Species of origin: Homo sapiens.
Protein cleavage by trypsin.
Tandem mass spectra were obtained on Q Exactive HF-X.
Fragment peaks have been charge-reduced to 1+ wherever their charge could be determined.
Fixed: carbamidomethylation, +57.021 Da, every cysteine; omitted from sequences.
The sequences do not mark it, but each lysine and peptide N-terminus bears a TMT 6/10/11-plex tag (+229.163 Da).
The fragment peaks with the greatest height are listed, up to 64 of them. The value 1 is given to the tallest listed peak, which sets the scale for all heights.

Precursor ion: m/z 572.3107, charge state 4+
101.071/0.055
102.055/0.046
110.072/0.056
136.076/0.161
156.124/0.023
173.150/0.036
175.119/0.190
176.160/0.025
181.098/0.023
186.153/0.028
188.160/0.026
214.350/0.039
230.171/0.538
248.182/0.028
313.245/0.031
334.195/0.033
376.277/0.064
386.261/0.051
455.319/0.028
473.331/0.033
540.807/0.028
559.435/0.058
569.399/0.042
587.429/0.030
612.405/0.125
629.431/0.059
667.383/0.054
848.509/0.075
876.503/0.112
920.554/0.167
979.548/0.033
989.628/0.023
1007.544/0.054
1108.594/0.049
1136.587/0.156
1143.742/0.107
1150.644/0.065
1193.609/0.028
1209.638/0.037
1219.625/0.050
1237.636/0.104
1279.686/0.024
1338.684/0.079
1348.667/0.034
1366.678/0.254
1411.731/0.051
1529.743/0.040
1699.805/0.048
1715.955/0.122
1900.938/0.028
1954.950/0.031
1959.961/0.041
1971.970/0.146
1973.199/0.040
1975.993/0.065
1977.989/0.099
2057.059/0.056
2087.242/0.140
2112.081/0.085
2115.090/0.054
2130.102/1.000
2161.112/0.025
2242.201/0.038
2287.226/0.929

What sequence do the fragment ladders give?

Precursor: m/z 572.3107; charge: 4+; neutral mass: 2285.214 Da.

The y ladder begins at 19.018 (water plus a proton) and is read from the C-terminus:
y1 175.119: +156.101 = R
y3 629.431: +454.312 = a gap that may be K(+229.16) + P (this step gives no order)
y5 920.554: +291.123 = a gap that may be Q + Y (this step gives no order)
y7 1150.644: +230.090 = a gap that may be E + T, or M + V (this step gives no order)
y8 1279.686: +129.042 = E
y 1699.805: +420.119 = an unassigned stretch
How far from the last y ion to MH+? 586.42 = K(+229.16) with the terminal +229.16

From the N-terminus, the b series, with one proton (1.007) as its origin:
b1 587.429: +586.422 = K(+229.16) with the terminal +229.16
b3 876.503: +289.074 = a gap that may be C(+57.02) + E (this step gives no order)
b4 1007.544: +131.041 = M
b5 1136.587: +129.043 = E
b6 1237.636: +101.049 = T
b7 1366.678: +129.042 = E
b8 1529.743: +163.065 = Y

Between the cleavages of b 1529.743 and y 629.431, by the precursor mass: 128.05 = Q

So far the sequence reads K[289.074]METEYQ[454.312]R, with masses in place of the unread parts.

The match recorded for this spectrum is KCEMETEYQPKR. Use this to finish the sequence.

Gap 289.074 -> C[+57.0215]E (289.073)
Gap 454.312 -> PK[+229.1629] (454.311)
Its calculated mass is 2285.212 Da, and the precursor gives 2285.214.

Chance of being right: 99%
Fragment matches:
m/z 175.119: y1 +R
m/z 629.431: y3 +PK
m/z 920.554: y5 +YQ
m/z 1150.644: y7 +TE
m/z 1279.686: y8 +E
m/z 1699.805: y11 +CEM
m/z 587.429: b1 +K
m/z 876.503: b3 +CE
m/z 1007.544: b4 +M
m/z 1136.587: b5 +E
m/z 1237.636: b6 +T
m/z 1366.678: b7 +E
m/z 1529.743: b8 +Y
m/z 612.405: y3-NH3
m/z 1219.625: b6-H2O
m/z 1348.667: b7-H2O
m/z 559.435: a1
m/z 848.509: a3
m/z 979.548: a4
m/z 1108.594: a5
m/z 1209.638: a6
m/z 1338.684: a7
m/z 101.071: imm. Q
m/z 102.055: imm. E
m/z 136.076: imm. Y
m/z 230.171: cleaved tag